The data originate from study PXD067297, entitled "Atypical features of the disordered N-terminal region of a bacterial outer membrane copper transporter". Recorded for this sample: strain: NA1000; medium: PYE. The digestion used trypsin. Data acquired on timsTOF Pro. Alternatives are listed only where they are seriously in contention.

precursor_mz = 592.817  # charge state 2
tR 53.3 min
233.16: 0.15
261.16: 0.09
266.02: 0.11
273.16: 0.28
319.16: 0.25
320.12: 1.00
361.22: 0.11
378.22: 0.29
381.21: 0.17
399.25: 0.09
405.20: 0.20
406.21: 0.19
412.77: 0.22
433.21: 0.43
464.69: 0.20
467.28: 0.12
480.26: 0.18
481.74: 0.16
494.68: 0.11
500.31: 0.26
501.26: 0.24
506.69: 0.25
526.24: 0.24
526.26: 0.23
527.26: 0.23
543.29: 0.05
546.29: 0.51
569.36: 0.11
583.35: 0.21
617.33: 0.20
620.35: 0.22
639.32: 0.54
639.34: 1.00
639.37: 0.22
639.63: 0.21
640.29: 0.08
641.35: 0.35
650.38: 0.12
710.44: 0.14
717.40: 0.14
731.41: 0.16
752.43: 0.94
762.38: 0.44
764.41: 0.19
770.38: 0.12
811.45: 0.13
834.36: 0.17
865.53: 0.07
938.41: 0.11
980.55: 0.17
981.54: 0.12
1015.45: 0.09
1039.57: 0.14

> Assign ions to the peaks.
320.12 b3, 433.21 b4, 526.26 y5, 546.29 b5, 639.34 y6, 752.43 y7, 865.53 y8, 980.55 y9

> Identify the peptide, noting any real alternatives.
FGDILLALDAH (99%)

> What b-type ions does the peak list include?
b3, b4 and b5.

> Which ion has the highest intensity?
At m/z 320.12 the ion is b3, which denotes the first 3 residues (FGD), charge 1+.